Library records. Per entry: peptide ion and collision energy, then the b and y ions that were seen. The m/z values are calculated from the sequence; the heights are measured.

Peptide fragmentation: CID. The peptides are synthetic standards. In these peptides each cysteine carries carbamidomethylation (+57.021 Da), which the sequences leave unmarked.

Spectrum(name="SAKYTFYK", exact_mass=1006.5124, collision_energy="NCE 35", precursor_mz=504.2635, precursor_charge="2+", peak_list=[(147.113, 30, "y1"), (159.076, 30, "b2"), (287.171, 40, "b3"), (310.176, 120, "y2"), (425.229, 1000, "y6^2"), (450.235, 140, "b4"), (457.245, 80, "y3"), (460.747, 200, "y7^2"), (551.282, 40, "b5"), (558.292, 290, "y4"), (698.351, 130, "b6"), (721.356, 970, "y5"), (849.451, 320, "y6"), (861.414, 210, "b7")])

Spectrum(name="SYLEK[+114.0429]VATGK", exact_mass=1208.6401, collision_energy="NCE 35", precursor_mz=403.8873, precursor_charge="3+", peak_list=[(188.613, 10, "y4^2"), (204.134, 20, "y2"), (238.147, 10, "y5^2"), (251.103, 170, "b2"), (305.182, 130, "y3"), (359.216, 110, "y6^2"), (364.187, 50, "b3"), (368.187, 50, "b5^2"), (376.219, 290, "y4"), (417.721, 40, "b6^2"), (423.738, 70, "y7^2"), (453.240, 70, "b7^2"), (475.287, 100, "y5"), (480.280, 1000, "y8^2"), (493.229, 100, "b4"), (503.764, 10, "b8^2"), (561.811, 30, "y9^2"), (717.425, 10, "y6"), (735.367, 20, "b5")])

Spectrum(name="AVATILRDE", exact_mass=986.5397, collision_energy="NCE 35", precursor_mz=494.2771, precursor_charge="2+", peak_list=[(148.060, 10, "y1"), (171.113, 170, "b2"), (242.150, 180, "b3"), (263.087, 160, "y2"), (266.640, 10, "y4^2"), (323.182, 10, "y5^2"), (343.198, 130, "b4"), (363.237, 430, "b7^2"), (373.706, 40, "y6^2"), (409.224, 180, "y7^2"), (419.188, 420, "y3"), (420.751, 50, "b8^2"), (456.282, 620, "b5"), (458.759, 70, "y8^2"), (532.273, 1000, "y4"), (569.366, 190, "b6"), (645.357, 320, "y5"), (725.467, 320, "b7"), (746.404, 270, "y6"), (817.441, 650, "y7"), (840.494, 70, "b8")])

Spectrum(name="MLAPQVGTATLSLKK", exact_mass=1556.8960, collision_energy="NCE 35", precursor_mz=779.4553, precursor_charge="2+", peak_list=[(245.132, 10, "b2"), (275.208, 10, "y2"), (316.169, 30, "b3"), (475.324, 20, "y4"), (573.348, 20, "y11^2"), (588.408, 20, "y5"), (621.874, 1000, "y12^2"), (640.349, 60, "b6"), (657.393, 380, "y13^2"), (689.456, 30, "y6"), (697.370, 10, "b7"), (713.935, 20, "y14^2"), (760.493, 30, "y7"), (861.540, 40, "y8"), (918.562, 250, "y9"), (1017.630, 130, "y10"), (1083.587, 10, "b11"), (1145.689, 20, "y11"), (1242.742, 180, "y12"), (1283.703, 20, "b13"), (1313.779, 30, "y13")])